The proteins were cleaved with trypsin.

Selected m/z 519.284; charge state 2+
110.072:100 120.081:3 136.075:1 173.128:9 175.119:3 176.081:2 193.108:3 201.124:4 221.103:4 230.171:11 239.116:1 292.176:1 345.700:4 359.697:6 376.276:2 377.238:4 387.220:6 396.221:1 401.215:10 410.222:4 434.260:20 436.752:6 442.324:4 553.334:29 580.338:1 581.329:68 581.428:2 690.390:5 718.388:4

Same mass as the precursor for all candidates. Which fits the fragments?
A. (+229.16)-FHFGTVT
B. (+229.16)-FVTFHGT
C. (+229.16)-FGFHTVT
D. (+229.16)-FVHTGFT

C, which is (+229.16)-FGFHTVT. Looking at matched b and y ions, we get 4 for A, 1 for B, 6 for C and 1 for D.

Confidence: fairly confident
Peaks accounted for: 377.24 (b1), 434.26 (b2), 581.33 (b3), 718.39 (b4), 359.70 (b4(2+)), 410.22 (b5(2+)), 201.12 (y2-18), 401.22 (b5-18(2+)), 553.33 (a3), 690.39 (a4), 221.10 (internal HT-18), 239.12 (internal HT), 110.07 (Imm-H), 120.08 (Imm-F), 230.17 (whole tag)